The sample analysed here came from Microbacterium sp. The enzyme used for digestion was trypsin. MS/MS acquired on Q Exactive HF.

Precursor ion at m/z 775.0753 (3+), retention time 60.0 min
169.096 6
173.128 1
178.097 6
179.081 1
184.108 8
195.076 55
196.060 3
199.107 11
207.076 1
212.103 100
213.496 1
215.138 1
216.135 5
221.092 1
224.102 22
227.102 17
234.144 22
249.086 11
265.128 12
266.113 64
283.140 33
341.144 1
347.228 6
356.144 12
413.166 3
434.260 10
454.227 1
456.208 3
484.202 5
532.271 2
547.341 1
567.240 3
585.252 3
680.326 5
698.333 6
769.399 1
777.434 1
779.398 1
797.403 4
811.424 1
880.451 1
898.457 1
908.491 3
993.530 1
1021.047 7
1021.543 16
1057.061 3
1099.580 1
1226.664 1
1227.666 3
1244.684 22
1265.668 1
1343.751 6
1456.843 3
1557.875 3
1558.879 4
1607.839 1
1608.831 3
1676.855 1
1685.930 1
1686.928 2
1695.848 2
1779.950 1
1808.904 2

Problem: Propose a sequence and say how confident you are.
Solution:
1) NPAPEEGATLVPVRDETLSLSK - 0.99

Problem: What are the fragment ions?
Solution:
- int. PA, 169.10
- a2, 184.11
- b2-NH3, 195.08
- int. PE-CO, 199.11
- b2, 212.10
- int. TL, 215.14
- y2-H2O, 216.14
- int. PE, 227.10
- y2, 234.14
- b3-H2O, 265.13
- b3-NH3, 266.11
- b3, 283.14
- y3, 347.23
- int. PEE, 356.14
- int. PEEG, 413.17
- y4, 434.26
- int. PEEGA, 484.20
- y5, 547.34
- int. PEEGAT, 585.25
- p-NH3(3+), 769.40
- y7, 777.43
- y19(2+), 1021.05
- y19(2+)+i, 1021.54
- y11-H2O, 1226.66
- y11-NH3, 1227.67
- y11, 1244.68
- y12, 1343.75
- y13, 1456.84
- y14, 1557.88
- y14+i, 1558.88
- y16, 1685.93

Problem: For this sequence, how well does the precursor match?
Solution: Calculation gives m/z 775.0762, hence an error of -1.1 ppm.

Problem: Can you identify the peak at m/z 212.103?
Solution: You are looking at b2 at m/z 212.103, which corresponds to the first 2 residues (NP), charge 1+.